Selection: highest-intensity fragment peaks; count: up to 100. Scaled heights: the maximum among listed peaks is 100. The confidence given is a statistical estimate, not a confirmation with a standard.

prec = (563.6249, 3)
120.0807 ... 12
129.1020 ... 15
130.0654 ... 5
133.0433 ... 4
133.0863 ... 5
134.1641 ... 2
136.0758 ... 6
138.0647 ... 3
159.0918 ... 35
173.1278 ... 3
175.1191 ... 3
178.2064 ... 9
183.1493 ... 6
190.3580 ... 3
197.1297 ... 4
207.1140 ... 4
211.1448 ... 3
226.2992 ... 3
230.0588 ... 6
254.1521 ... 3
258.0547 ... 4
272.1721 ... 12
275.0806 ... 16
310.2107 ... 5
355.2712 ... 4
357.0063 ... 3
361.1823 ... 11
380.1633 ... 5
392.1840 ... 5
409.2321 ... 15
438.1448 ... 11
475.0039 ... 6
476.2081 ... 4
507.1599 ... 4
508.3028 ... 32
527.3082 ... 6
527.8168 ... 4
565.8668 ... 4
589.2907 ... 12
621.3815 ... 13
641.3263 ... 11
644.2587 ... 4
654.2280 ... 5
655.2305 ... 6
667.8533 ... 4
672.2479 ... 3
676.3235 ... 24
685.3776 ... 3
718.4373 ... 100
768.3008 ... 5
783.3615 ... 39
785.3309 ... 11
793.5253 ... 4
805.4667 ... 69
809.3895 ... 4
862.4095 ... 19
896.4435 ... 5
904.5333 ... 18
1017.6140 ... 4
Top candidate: C(cam)NYSFIVSPIVHPR
Estimated confidence: very high, 99%
PTMs: carbamidomethylation on C1; Molecular formula: C77H117N21O20S; Bonds covered: 11 of 13; Observed mass: 1687.853 Da; Order not fixed by the main ion series: C1-N2, S4-F5
Peaks accounted for:
m/z 175.1191: y1+ +R
m/z 272.1721: y2+ +P
m/z 409.2321: y3+ +H
m/z 508.3028: y4+ +V
m/z 621.3815: y5+ +I
m/z 718.4373: y6+ +P
m/z 805.4667: y7+ +S
m/z 904.5333: y8+ +V
m/z 1017.6140: y9+ +I
m/z 275.0806: b2+ +C(cam)N
m/z 438.1448: b3+ +Y
m/z 672.2479: b5+ +SF
m/z 785.3309: b6+ +I
m/z 258.0547: b2-NH3+
m/z 507.1599: b4-H2O+
m/z 654.2280: b5-H2O+
m/z 768.3008: b6-NH3+
m/z 133.0433: a1+
m/z 183.1493: internal PI-CO
m/z 211.1448: internal PI
m/z 310.2107: internal PIV
m/z 120.0807: Imm-F
m/z 136.0758: Imm-Y

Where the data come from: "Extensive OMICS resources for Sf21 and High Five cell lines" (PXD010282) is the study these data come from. Species in the dataset: Spodoptera frugiperda and Trichoplusia ni. Experimental condition: strain: High Five; material: cells; extract: tryptic peptides, high pH reversed-phase prefractionated; method: MaxQuant Andromeda peak list, HCD FTMS. Enzyme used for proteolysis: trypsin. Note that fragments of known charge are reported as if singly charged.